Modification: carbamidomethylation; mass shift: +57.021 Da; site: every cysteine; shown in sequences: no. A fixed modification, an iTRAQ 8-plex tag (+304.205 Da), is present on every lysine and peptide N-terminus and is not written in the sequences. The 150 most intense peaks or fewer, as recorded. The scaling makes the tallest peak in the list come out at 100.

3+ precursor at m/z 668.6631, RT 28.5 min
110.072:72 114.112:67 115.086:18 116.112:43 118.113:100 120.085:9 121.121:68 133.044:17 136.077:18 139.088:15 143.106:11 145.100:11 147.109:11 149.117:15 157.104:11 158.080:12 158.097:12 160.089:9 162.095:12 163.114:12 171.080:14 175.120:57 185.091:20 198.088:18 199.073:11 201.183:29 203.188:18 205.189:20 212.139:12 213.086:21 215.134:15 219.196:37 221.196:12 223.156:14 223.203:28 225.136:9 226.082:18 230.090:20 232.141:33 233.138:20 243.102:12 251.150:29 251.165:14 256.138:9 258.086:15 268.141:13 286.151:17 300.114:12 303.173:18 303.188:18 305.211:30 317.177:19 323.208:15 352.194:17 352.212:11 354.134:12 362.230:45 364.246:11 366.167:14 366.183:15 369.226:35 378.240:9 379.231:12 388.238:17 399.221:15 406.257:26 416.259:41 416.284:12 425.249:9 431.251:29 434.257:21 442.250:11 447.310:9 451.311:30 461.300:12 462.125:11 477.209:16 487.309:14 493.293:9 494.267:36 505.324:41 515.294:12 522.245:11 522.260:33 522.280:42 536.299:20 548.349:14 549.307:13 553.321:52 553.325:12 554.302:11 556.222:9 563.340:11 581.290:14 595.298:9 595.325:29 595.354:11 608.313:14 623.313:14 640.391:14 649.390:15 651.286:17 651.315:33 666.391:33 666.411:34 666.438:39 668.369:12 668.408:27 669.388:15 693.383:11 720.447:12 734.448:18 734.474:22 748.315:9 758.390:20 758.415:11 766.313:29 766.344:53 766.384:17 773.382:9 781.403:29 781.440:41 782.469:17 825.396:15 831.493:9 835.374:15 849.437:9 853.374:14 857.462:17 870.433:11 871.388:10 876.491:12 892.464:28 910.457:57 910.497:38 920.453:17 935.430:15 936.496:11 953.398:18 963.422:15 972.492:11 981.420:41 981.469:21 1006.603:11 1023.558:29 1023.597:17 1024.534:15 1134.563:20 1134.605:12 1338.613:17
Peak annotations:
y1 +R	175.120
y2 +Q	303.173
y3 +L	416.259
y4 +H	553.321
y5 +L	666.411
y6 +D	781.440
y7 +E	910.457
y8 +L	1023.558
b1 +G	362.230
b2 +C	522.260
b3 +E	651.315
b4 +D	766.344
b5 +S	853.374
b6 +Q	981.420
y2-NH3	286.151
y4-NH3	536.299
y5-NH3	649.390
y7-H2O	892.464
y9-NH3	1134.605
b4-H2O	748.315
b6-H2O	963.422
a2	494.267
a3	623.313
imm H	110.072
imm C(cam)	133.044
intact tag	305.211
reporter ion	114.112
reporter ion	116.112
reporter ion	118.113
reporter ion	121.121
Best match: GCEDSQLEDLHLQR
Confidence: very high
PTMs: only the fixed ones; Precursor error: -0.5 ppm; Share of listed intensity explained: 36%; Bonds covered: 13 of 13; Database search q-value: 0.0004; Source protein: Myosin IG (MYO1G, A0ABI7XAK1); Protein positions: 267-280; Order not fixed by the main ion series: none

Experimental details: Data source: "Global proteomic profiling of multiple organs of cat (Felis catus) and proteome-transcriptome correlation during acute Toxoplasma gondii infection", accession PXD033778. The sample was sourced from Felis catus. The sample was digested using trypsin. The measurements were made on TripleTOF 5600.